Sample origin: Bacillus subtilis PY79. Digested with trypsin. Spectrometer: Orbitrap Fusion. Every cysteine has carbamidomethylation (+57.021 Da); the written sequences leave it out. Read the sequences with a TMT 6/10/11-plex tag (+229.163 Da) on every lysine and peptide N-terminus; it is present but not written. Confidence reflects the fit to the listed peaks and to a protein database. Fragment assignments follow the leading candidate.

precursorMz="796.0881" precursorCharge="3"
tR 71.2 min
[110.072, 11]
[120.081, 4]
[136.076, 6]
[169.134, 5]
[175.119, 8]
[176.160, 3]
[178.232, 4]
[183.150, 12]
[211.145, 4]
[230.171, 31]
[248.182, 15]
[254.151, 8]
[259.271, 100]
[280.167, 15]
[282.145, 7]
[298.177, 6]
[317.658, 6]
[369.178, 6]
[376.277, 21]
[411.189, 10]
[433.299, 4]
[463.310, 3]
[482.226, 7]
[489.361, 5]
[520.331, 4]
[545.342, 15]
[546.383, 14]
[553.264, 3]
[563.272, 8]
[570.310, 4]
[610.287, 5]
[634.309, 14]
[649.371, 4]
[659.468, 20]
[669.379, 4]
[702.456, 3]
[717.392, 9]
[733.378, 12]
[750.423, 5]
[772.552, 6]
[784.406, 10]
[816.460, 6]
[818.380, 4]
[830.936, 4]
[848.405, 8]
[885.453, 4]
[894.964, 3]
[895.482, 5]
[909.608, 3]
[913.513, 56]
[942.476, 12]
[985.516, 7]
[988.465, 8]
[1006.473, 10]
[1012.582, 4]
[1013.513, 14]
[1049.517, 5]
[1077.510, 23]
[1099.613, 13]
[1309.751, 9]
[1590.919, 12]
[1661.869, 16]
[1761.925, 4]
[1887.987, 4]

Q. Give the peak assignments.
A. y(1) +R = 175.119, y(5) = 545.342, y(7) +GD = 717.392, y(8) +V = 816.460, y(9) +P = 913.513, y(10) +V = 1012.582, y(11) +S = 1099.613, y(13) +PI = 1309.751, b(3) +GM[Oxidation]E = 563.272, b(4) +A = 634.309, b(5) +V = 733.378, b(6) +D = 848.405, b(8) +TG = 1006.473, b(9) +A = 1077.510, b(4)-CH4SO = 570.310, b(5)-CH4SO = 669.379, b(6)-CH4SO = 784.406, b(7)-CH4SO = 885.453, b(8)-CH4SO = 942.476, b(8)-H2O = 988.465, b(9)-CH4SO = 1013.513, a(9) = 1049.517, int(PVG) = 254.151, int(PIS-H2O) = 280.167, int(PIS) = 298.177, int(PVGD) = 369.178, intact tag = 230.171

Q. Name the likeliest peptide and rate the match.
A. GM[Oxidation]EAVDTGAPISVPVGDVTLGR (almost certain)

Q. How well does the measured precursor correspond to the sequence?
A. Taking 796.0877 as the calculated m/z, the error equals +0.5 ppm.

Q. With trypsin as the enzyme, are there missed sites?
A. No missed sites.

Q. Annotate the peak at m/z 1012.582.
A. What appears at m/z 1012.582 is y(10), namely the last 10 residues (VPVGDVTLGR), charge 1+.